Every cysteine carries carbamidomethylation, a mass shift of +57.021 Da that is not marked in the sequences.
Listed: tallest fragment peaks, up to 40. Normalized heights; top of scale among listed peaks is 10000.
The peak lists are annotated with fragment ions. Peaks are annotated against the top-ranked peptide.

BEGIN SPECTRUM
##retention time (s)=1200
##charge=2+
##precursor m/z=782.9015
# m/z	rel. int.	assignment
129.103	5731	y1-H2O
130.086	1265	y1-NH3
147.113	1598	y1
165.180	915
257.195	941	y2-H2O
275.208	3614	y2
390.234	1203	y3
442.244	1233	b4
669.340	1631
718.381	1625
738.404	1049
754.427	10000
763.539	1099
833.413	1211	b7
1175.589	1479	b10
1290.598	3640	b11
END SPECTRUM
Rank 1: VRADYVEQVDDKK
Confidence in the match: 90%
Molecular formula: C67H109N19O24
Monoisotopic mass: 1563.7893 Da
Explained intensity: 57%
Stretches of unproven order: V1-D4, Y5-E7, Q8-D10

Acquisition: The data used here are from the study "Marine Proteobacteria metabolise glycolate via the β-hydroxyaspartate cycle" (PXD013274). Sample: Paracoccus denitrificans PD1222. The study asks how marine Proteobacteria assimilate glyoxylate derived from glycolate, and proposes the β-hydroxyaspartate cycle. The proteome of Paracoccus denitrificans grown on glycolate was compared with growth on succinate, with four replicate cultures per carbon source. Proteins were cut into peptides with trypsin. Which instrument? Q Exactive.